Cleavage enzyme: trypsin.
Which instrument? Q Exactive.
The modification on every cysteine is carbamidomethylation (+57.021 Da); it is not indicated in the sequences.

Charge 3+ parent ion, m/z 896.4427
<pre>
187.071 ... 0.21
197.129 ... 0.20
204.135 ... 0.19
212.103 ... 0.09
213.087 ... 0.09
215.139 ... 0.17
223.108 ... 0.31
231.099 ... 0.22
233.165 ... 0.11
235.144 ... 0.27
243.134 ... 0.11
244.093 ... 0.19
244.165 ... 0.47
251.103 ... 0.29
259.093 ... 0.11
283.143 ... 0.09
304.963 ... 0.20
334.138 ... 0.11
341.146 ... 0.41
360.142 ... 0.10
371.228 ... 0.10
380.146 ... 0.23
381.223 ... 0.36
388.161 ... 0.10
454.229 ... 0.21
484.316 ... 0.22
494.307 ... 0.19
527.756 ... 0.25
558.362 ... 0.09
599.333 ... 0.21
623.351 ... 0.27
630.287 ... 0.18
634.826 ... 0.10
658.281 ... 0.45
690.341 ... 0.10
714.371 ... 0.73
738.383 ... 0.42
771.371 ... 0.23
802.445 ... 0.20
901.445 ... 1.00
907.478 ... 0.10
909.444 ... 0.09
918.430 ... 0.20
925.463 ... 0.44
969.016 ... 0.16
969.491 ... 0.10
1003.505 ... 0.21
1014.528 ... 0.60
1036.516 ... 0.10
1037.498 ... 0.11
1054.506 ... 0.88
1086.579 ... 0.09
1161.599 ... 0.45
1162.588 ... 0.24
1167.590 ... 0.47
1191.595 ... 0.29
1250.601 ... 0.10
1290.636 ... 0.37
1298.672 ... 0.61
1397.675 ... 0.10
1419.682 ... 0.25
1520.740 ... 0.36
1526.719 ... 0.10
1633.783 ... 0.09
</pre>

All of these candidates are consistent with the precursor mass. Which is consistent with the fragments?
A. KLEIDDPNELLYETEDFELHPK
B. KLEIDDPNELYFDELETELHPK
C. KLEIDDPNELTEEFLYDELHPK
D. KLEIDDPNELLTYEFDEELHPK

Candidate C, KLEIDDPNELTEEFLYDELHPK. Series b and y, matched ions: 14 for A, 14 for B, 23 for C and 14 for D.

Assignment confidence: 0.99
Explained peaks: int. LT-H2O = 197.129, int. PN = 212.103, int. DP = 213.087, int. LT = 215.139, int. TE = 231.099, int. LE = 243.134, int. NE = 244.093, y2 = 244.165, int. EE = 259.093, int. PNE = 341.146, int. TEE = 360.142, b3 = 371.228, y3 = 381.223, b8-H2O 2+ = 454.229, b4 = 484.316, y4 = 494.307, b9 2+ = 527.756, b5 = 599.333, y5 = 623.351, b11 2+ = 634.826, b12-H2O 2+ = 690.341, b6 = 714.371, y6 = 738.383, y7 = 901.445, b8 = 925.463, y8 = 1014.528, b9-NH3 = 1037.498, b9 = 1054.506, y9 = 1161.599, b10 = 1167.590, b11-H2O = 1250.601, y10 = 1290.636, b12 = 1397.675, y11 = 1419.682, y12 = 1520.740, b13 = 1526.719, y13 = 1633.783